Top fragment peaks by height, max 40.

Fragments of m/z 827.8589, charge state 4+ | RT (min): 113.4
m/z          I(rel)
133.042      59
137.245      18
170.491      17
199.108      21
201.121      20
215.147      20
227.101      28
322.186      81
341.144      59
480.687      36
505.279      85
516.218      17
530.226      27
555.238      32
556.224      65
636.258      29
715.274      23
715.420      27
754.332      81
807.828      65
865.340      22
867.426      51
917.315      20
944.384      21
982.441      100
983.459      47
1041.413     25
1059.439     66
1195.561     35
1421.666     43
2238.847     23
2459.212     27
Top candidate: KDDFDHDSVPDIDDIC(cam)PENVDISETDFR
Reliability: 0.90
Mass error: -1.0 ppm
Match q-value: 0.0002
Protein: Thrombospondin-1 (THBS1, P07996)
Organism: Homo sapiens
Precursor neutral mass: 3307.406 Da
Specificity: one end was not made by the enzyme
Order not shown by the fragments: K1-S8, P10-D11, I12-D14, I15-C16, P17-E18, N19-V20, S23-D26, F27-R28
Fragment annotation: 322.186: y2, 754.332: y6, 867.426: y7, 982.441: y8, 1195.561: y10, 1421.666: y12, 480.687: b8++, 1059.439: b9, 530.226: b9++, 636.258: b11++, 807.828: b14++, 944.384: b16++, 227.101: b2-NH3, 341.144: b3-H2O, 1041.413: b9-H2O, 201.121: int IS, 555.238: int PENVD, 556.224: int PDIDD, 133.042: imm. C(cam)

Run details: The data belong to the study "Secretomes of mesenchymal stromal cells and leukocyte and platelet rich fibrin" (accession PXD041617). Taxonomy: Homo sapiens. Experimental condition: material: L-PRF conditioned medium; extract: conditioned medium, 3 kDa ultrafiltration. Proteolysis was carried out with trypsin. Recorded with HCD fragmentation (instrument: LTQ Orbitrap Elite).